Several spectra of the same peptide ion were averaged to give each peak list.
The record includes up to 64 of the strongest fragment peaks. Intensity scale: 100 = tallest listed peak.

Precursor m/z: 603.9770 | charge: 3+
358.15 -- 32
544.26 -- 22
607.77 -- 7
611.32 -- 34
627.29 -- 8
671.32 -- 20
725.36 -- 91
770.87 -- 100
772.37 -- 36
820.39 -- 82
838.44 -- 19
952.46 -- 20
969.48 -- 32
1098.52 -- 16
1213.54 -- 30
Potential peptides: {"GIVDVLDEMLNALDHR": "99%"}
Mods: none
Elemental formula: C77H128N22O26S
Bonds covered: 8 of 15
Annotation:
770.87 → y13++
725.36 → y6
820.39 → y14++
611.32 → y5
358.15 → internal LDE
969.48 → y8
1213.54 → y10
952.46 → y8-NH3
838.44 → y7
1098.52 → y9

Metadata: The sample was sourced from Zea mays. Fragmentation type: CID.